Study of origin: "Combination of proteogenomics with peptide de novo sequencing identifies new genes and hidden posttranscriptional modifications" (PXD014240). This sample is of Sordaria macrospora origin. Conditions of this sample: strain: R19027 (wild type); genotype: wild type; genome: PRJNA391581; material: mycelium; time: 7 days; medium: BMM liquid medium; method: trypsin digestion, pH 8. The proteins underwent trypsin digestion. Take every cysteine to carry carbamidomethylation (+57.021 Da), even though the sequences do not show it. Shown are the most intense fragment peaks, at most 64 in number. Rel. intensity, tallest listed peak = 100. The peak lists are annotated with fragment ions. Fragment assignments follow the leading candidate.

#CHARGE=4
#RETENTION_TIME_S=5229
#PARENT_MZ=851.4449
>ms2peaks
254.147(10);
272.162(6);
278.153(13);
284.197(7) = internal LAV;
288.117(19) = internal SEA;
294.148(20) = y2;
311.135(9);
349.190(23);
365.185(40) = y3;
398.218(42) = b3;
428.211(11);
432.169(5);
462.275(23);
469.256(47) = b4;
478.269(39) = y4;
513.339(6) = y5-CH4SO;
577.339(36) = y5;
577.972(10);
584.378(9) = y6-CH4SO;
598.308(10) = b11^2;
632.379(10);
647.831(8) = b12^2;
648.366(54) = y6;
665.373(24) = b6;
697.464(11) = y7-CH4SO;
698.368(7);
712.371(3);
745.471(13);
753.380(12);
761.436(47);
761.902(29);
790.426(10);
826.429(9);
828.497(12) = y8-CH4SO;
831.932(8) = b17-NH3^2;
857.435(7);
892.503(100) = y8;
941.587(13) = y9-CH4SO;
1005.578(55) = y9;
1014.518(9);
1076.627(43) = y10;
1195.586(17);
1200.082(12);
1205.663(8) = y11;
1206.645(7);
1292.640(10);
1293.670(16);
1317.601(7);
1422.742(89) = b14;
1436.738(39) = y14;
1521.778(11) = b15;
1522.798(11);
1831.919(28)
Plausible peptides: {"LFHAPVKDSEAVGAVGTSTVGSSEAIMLAVLAM[Oxidation]K": "80%", "LFHAPVKDSEAVGAVGTSTVGSSEAIM[Oxidation]LAVLAMK": "20%"}
Too few site-determining ions to place the modification firmly.
Precursor neutral mass: 3401.750 Da